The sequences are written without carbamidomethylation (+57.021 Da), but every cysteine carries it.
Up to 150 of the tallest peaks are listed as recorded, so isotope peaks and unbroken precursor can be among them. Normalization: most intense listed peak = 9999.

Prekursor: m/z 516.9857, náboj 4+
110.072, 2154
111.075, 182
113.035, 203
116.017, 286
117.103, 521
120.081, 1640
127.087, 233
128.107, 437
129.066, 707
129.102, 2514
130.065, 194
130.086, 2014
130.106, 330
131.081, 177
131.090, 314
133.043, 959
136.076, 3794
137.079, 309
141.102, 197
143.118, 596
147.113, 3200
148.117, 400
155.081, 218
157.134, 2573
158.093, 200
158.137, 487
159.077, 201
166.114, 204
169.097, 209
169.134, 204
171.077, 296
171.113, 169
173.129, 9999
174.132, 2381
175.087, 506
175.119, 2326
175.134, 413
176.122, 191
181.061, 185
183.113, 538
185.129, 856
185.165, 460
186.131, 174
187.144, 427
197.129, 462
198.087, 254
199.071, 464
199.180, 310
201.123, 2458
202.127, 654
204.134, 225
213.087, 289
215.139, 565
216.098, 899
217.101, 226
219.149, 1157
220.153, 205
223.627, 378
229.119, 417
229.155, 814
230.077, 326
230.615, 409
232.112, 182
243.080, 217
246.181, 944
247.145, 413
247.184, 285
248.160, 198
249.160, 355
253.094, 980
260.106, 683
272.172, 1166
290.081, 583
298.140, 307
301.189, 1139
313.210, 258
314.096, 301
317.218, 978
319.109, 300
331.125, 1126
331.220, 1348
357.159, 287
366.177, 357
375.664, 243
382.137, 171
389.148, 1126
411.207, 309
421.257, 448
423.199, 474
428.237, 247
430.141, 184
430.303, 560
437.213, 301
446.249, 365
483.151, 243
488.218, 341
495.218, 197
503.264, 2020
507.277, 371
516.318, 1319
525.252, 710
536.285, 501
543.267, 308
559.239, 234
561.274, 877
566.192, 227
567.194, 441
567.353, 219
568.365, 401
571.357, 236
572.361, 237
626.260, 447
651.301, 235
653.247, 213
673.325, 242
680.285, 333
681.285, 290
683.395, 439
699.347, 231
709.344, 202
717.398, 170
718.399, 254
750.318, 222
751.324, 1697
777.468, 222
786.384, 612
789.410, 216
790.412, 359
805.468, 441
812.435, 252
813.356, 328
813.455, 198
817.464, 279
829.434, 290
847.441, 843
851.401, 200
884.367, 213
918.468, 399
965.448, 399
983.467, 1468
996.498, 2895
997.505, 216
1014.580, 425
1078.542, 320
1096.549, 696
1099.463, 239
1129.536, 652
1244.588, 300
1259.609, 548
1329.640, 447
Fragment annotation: 110.072 is immonium H; 111.075 is immonium H isotope; 133.043 is immonium C(cam); 136.076 is immonium Y; 137.079 is immonium Y isotope; 158.093 is y1-NH3; 166.114 is y2^2; 175.119 is y1; 176.122 is y1 isotope; 223.627 is y3^2; 232.112 is a2; 260.106 is b2; 313.210 is y2-H2O; 319.109 is CSA internal; 331.220 is y2; 366.177 is IHD internal; 389.148 is b3; 421.257 is LGIH internal; 423.199 is GIHD internal; 428.237 is y3-H2O; 446.249 is y3; 483.151 is HDN(deam)D internal; 488.218 is b4; 543.267 is y4-H2O; 561.274 is y4; 709.344 is y12^2; 813.356 is y6; 965.448 is y8-H2O; 983.467 is y8; 1078.542 is y9-H2O; 1096.549 is y9; 1259.609 is y10
Call: VCEVCSAYLGIHDN(deam)DRR
How sure: 98%
Modified residues: deamidation on N14
Monoisotopic mass: 2063.9153 Da
Error: -0.8 ppm
Share of listed intensity explained: 22%
Bond coverage: 12 of 16

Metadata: Species in the dataset: Spodoptera frugiperda and Trichoplusia ni. Recorded for this sample: strain: Sf21; material: cells; extract: tryptic peptides, high pH reversed-phase prefractionated; method: MaxQuant Andromeda peak list, HCD FTMS. Proteins were cut into peptides with trypsin. Where isotope peaks gave a fragment's charge, it was converted to its singly charged m/z.